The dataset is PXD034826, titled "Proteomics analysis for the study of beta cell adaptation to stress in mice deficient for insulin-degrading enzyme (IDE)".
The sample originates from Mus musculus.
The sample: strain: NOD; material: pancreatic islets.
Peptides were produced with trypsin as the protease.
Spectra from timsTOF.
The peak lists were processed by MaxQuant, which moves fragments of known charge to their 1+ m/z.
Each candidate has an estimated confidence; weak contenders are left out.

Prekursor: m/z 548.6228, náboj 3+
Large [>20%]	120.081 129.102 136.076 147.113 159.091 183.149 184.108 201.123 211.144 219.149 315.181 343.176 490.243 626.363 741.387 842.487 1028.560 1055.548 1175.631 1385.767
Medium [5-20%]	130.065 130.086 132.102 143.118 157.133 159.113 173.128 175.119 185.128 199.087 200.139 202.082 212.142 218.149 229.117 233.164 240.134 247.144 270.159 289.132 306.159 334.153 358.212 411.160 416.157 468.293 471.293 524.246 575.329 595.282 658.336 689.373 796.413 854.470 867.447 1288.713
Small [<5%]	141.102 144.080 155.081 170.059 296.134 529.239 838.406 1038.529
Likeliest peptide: [Carbamidomethyl]-VWFVSNIDGTHIAK
How sure: 70%
Also possible: none close
Fragment assignments: a1 = 129.102 | imm. F = 120.081 | a2 = 315.181 | y7 = 741.387 | imm. W = 159.091 | b2 = 343.176 | b3 = 490.243 | int FV-CO = 219.149 | y6 = 626.363 | y2-NH3 = 201.123 | y10 = 1055.548 | y1 = 147.113 | int WF-CO = 306.159 | y1-NH3 = 130.086 | int WF = 334.153 | int FV = 247.144 | int ID = 229.117 | y2 = 218.149 | int SN = 202.082 | int DGTH = 411.160 | y2-H2O = 200.139 | y8 = 854.470 | y4 = 468.293 | b5-H2O = 658.336 | int IA-CO = 157.133 | int IA = 185.128 | y10-NH3 = 1038.529 | int GTH = 296.134